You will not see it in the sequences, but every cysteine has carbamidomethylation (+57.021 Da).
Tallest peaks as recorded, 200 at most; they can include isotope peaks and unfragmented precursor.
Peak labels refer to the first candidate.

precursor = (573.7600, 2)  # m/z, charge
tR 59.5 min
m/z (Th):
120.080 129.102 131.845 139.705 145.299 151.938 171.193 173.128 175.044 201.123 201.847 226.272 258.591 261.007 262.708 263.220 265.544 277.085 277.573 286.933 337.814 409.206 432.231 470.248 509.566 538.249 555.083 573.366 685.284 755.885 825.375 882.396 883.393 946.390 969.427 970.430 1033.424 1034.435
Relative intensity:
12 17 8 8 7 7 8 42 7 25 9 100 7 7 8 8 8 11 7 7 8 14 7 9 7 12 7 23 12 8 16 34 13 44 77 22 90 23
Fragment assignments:
mz,ion
409.206,y3 +FDK
538.249,y4 +E
685.284,y5 +M[Oxidation]
946.390,y8 +GGF
1033.424,y9 +S
201.123,b2 +IS
129.102,y1-H2O
825.375,y7-CH4SO
882.396,y8-CH4SO
969.427,y9-CH4SO
173.128,a2
120.080,imm F
883.393,y8-CH4SO isotope
970.430,y9-CH4SO isotope
1034.435,y9 isotope
Rank 1: ISGGFM[Oxidation]EFDK (prob. 0.99)
Mods: oxidation on M6
Calculated monoisotopic mass: 1145.5063 Da
Error: -0.8 ppm
Explained intensity: 61%
Bonds covered: 5 of 9
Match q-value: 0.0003
Source protein: Ribosomal protein (CHLRE_02g088900v5, A8I8Z4)
Location: 164-173
Taxon: Chlamydomonas reinhardtii
Neutral mass: 1145.505 Da
Residues whose order the peaks leave open: G3-F5, F8-K10

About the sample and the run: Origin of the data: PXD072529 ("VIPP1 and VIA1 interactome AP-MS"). Species listed for the study: Synechocystis sp. PCC 6803 and Chlamydomonas reinhardtii. The study identifies interaction partners of the chloroplast protein VIA1 and the thylakoid remodelling factor VIPP1, using FLAG and anti-VIPP1 co-immunoprecipitation with mass spectrometry in Chlamydomonas reinhardtii under standard and high light, in wild type and via1 backgrounds, with bead-only or untagged controls. A FLAG IP of a tagged VIA1 ortholog in Synechocystis sp. PCC 6803 tests conservation. Sample conditions: extract: co-immunoprecipitation eluate, in-gel trypsin digest. Protease: trypsin. How were the ions fragmented? By HCD.